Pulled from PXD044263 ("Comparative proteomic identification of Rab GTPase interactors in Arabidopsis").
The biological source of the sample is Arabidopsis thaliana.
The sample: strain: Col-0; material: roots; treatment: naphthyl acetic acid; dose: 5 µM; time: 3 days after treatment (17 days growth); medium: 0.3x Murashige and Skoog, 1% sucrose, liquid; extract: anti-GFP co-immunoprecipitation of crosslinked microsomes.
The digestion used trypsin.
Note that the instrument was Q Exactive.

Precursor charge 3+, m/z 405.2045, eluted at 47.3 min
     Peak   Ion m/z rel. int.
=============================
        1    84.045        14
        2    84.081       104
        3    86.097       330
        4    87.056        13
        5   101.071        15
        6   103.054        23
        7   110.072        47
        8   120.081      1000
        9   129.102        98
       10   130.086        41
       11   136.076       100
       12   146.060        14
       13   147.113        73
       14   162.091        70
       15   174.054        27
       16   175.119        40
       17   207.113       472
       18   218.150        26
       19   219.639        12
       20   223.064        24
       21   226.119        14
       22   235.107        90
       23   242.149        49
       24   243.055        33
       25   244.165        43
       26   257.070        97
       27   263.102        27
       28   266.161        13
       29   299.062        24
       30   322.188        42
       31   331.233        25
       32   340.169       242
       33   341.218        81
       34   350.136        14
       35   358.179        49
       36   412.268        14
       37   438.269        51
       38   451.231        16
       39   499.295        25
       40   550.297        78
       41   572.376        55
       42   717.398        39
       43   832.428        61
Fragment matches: 147.11 = y1, 412.27 = y3, 499.30 = y4, 717.40 = y6, 832.43 = y7, 235.11 = b2, 129.10 = y1-H2O, 130.09 = y1-NH3, 207.11 = a2, 263.10 = internal FD, 266.16 = internal HK, 350.14 = internal SFD, 84.08 = imm K-NH3, 110.07 = imm H, 120.08 = imm F
Candidates:
  FSFDAFSHKK - 99%
Elemental formula: C58H80N14O15; Precursor error: -0.9 ppm; Explained intensity: 57%; Backbone bonds with an ion: 6 of 9; Residues whose order the peaks leave open: F1-S2, A5-F6, H8-K9